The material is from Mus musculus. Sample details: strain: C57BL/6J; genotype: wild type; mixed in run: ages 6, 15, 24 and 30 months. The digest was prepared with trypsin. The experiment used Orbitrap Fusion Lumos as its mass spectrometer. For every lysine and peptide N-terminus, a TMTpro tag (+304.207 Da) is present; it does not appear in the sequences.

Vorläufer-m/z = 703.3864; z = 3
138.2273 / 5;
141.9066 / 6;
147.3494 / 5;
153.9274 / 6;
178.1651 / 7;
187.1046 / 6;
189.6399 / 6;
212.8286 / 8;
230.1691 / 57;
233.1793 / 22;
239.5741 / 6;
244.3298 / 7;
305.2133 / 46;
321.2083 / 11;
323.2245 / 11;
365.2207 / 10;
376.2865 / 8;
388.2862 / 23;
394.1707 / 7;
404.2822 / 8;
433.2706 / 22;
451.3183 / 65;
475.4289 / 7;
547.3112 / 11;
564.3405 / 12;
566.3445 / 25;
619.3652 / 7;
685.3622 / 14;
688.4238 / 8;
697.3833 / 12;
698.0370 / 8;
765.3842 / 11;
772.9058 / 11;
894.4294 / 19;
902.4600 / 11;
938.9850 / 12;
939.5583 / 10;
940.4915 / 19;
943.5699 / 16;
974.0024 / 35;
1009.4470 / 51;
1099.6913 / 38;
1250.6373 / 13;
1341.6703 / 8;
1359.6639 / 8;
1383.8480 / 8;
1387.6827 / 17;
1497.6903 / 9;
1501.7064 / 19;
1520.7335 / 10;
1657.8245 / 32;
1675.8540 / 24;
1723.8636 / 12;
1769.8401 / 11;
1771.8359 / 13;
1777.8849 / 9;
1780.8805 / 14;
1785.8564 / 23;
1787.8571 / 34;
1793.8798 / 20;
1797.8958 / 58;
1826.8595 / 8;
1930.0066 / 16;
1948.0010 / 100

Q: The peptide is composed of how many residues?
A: A total of 9 residues.

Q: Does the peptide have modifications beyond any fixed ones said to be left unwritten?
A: Yes. What should be reported: dioxidation on W3.

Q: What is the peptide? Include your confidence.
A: QNW[Dioxidation]EDTKDK
Reliability: 90%

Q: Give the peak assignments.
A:
451.32	y1
1009.45	b5
305.21	cleaved tag
1099.69	y4
1657.82	b8
566.34	y2
1675.85	y8
433.27	b1
894.43	b4
697.38	prec-H2O(3+)
547.31	b2
765.38	b3
772.91	y7-NH3(2+)

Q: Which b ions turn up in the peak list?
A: b1, b2, b3, b4, b5 and b8.

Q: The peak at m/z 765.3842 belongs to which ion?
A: The ion b3 gives the peak at m/z 765.3842; it corresponds to the first 3 residues (QNW), charge 1+.